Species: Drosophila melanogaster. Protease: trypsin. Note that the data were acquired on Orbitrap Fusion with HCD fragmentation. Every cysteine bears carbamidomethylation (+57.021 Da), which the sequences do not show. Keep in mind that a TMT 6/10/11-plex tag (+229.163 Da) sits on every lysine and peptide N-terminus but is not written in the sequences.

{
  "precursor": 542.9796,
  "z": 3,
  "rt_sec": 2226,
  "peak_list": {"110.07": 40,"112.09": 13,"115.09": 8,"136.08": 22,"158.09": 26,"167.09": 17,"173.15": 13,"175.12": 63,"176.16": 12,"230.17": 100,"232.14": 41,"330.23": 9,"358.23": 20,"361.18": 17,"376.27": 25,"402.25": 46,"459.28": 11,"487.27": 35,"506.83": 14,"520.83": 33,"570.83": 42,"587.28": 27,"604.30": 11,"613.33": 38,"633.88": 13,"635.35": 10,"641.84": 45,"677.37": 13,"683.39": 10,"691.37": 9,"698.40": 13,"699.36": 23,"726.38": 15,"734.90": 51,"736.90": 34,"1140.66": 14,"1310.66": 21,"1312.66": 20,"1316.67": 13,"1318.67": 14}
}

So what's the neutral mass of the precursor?
1625.917 Da, from (m/z − 1.00728) × 3.

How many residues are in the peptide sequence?
It has 10 residues.

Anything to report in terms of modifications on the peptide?
Yes, as follows: deamidation on Q7.

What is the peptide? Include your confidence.
1) QEPVKPQ(deam)EGR | 98%

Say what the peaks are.
imm R-NH3 112.09; y(1)-NH3 158.09; y(1) 175.12; whole tag 230.17; y(2) 232.14; a(1) 330.23; b(1) 358.23; y(3) 361.18; a(2) 459.28; b(2) 487.27; b(5)++ 520.83; y(8)++ 570.83; y(5) 587.28; b(7)++ 633.88; y(9)++ 635.35; b(4) 683.39; b(8)++ 698.40; y(8) 1140.66

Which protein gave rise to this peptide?
Ras-like GTP-binding protein Rho1 (Rho1, P48148), residues 136 to 145.

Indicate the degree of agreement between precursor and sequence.
Compared with the calculated m/z (542.9787), the error amounts to +1.7 ppm.